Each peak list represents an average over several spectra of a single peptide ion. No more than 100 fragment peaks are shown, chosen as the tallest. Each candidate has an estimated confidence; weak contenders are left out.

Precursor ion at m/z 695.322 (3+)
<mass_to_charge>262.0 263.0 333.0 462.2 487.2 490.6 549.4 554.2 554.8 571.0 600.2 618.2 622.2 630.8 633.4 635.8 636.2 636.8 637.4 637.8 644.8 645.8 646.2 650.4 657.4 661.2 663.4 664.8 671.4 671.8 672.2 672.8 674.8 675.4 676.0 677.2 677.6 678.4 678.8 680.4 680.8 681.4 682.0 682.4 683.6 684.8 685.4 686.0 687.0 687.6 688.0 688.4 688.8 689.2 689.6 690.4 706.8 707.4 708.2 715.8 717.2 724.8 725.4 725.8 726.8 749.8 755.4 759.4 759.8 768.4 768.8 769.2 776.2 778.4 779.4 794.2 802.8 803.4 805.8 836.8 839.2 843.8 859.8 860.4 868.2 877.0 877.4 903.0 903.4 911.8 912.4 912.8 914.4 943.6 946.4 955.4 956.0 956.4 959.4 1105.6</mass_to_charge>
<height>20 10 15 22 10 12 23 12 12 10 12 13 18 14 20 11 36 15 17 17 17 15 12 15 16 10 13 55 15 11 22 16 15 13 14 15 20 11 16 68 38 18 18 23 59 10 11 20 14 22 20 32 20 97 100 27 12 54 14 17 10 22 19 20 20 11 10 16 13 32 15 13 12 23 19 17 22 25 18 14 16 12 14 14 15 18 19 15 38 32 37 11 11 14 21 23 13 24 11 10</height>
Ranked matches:
1) NFNSAVDEVQTTAASSEASR - firm, 99%
Modifications: none; Chemical formula: C84H134N26O36; Calculated monoisotopic mass: 2082.9454 Da; Share of listed intensity explained: 19%
Fragment assignments: 262.0 = b_2 or y_2, 462.2 = y_4, 549.4 = y_5, 554.8 = y_11++, 633.4 = b_6, 636.2 = y_6, 680.4 = b_13-H2O++, 707.4 = y_7, 768.4 = b_15++, 776.2 = y_15++, 778.4 = y_8, 877.4 = b_8, 911.8 = b_18++ or y_18++, 955.4 = b_19++

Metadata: The biological source of the sample is Danio rerio. These are CID spectra. Fragment masses are of low resolution, good to about 0.5 m/z.